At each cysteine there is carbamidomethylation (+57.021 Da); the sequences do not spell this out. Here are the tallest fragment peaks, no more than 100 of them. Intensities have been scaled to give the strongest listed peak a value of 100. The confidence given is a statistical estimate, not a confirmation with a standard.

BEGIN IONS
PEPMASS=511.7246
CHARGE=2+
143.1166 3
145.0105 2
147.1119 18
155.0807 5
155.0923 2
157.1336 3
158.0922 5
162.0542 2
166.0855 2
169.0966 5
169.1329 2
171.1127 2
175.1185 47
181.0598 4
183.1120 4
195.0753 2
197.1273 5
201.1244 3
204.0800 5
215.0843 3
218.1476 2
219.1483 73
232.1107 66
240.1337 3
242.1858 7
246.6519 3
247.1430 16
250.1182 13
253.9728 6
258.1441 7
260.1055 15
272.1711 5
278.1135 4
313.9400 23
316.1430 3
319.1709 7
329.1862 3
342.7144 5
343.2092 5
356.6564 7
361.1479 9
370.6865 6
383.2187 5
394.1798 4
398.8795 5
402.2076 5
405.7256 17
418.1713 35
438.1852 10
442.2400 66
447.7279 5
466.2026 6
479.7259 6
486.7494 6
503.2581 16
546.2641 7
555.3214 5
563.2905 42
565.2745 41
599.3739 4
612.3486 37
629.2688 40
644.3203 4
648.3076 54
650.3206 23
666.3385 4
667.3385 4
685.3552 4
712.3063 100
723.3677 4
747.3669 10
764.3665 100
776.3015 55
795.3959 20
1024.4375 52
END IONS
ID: FVM[+15.9949]YM[+15.9949]GSR
Probability: 0.99
Modified residues: oxidation on M3 and oxidation on M5
Monoisotopic mass: 1021.4361 Da
Matched intensity: 34%
Measured neutral mass: 1021.435 Da
Order taken from the database: G6-S7
Assignments: 158.0922 [y1-NH3] | 175.1185 [y1] | 219.1483 [a2] | 247.1430 [b2] | 319.1709 [y3] | 394.1798 [b3] | 402.2076 [y4-CH4SO] | 438.1852 [y7^2] | 466.2026 [y4] | 479.7259 [parent-CH4SO^2] | 565.2745 [y5-CH4SO] | 629.2688 [y5] | 712.3063 [y6-CH4SO] | 776.3015 [y6]

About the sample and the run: Sample: Homo sapiens. Recorded for this sample: material: kidney glomeruli (laser-microdissected, FFPE biopsy); clinical group: control (time zero kidney transplant). Protease used: trypsin. Acquisition instrument: Q Exactive.